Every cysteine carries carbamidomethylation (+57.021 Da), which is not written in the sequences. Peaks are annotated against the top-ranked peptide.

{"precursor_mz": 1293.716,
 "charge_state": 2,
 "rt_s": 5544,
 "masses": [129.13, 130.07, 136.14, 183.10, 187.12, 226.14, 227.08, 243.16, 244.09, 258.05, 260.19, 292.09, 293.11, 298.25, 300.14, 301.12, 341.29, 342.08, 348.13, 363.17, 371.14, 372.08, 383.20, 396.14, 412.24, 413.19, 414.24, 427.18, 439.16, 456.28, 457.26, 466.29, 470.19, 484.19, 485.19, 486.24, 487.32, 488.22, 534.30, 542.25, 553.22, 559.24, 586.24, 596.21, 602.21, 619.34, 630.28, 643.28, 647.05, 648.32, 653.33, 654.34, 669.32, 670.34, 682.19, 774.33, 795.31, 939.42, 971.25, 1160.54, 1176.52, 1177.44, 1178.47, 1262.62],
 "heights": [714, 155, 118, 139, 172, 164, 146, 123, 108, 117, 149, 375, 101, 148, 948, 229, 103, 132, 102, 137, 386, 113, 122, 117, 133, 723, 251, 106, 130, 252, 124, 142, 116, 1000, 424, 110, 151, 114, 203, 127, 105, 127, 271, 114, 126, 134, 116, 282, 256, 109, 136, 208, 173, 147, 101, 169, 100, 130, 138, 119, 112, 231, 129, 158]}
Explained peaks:
- b5, 484.19
- b3, 300.14
- b4, 413.19
- y1-H2O, 129.13
- b5 13C, 485.19
- y5, 586.24
- a5, 456.28
- b4 13C, 414.24
- b2, 187.12
- y4, 487.32
- y2, 260.19
- b5-H2O, 466.29
- a6, 619.34
- y2-NH3, 243.16
- imm Y, 136.14
Candidates, best first:
1. DALLAYKPGILSGQPLTDM(ox)VNLLK - fairly high
Chemical formula: C117H196N28O35S
Calculated mass: 2585.4139 Da
Protein match: Virion structural protein (SPN3US_0143, G5DEN6)
Protein positions: 201-224
Species: Salmonella phage
Measured neutral mass: 2585.417 Da
Order taken from the database: D1-A2, Y6-M19, N21-L22, L23-K24

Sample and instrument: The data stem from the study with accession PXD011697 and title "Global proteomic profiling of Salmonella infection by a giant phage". The sample was sourced from Salmonella phage SPN3US. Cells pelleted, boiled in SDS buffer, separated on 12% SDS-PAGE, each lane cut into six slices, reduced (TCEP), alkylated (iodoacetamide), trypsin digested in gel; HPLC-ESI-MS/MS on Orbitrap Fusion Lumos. The sample: material: cells; medium: M9CA medium with glucose. Peptides were produced with trypsin as the protease. Instrument for these spectra: Orbitrap Fusion Lumos. Fragment masses are of low resolution, good to about 0.5 m/z.